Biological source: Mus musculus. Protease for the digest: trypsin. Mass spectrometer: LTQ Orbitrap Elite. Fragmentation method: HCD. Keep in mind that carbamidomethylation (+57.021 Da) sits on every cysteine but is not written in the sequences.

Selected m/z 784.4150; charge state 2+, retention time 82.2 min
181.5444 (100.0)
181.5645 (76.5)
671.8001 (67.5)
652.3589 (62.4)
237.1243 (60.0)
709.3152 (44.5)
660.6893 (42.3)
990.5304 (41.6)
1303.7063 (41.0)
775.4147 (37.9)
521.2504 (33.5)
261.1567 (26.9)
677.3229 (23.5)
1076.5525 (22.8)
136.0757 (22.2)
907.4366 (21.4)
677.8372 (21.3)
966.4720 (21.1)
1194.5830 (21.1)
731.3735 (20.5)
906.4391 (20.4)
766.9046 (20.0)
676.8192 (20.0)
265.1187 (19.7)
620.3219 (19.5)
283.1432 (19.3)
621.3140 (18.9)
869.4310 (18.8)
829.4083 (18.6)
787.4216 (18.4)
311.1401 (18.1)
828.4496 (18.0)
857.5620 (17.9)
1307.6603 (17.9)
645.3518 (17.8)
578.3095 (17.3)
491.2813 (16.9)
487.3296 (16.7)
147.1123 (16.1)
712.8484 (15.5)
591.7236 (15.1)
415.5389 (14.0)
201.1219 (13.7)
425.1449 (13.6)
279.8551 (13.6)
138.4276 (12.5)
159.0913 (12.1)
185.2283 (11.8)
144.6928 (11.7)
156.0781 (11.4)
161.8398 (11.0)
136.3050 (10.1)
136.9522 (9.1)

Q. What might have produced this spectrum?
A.
- TYSTEELKELLNK	confident

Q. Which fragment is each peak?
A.
* 136.0757 = Imm-Y
* 147.1123 = y1
* 237.1243 = a2
* 261.1567 = y2
* 265.1187 = b2
* 487.3296 = y4
* 652.3589 = y11(2+)
* 775.4147 = prec-18(2+)
* 857.5620 = y7
* 1194.5830 = b10
* 1303.7063 = y11
* 1307.6603 = b11

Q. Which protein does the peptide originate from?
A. E3 ubiquitin-protein ligase RNF213 (Rnf213, E9Q555), residues 1542 to 1554.

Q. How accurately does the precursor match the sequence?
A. The error is +0.9 ppm relative to the theoretical m/z of 784.4143.

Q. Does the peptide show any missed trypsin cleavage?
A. 1, namely after K8.

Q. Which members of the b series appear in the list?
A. b2, b10 and b11.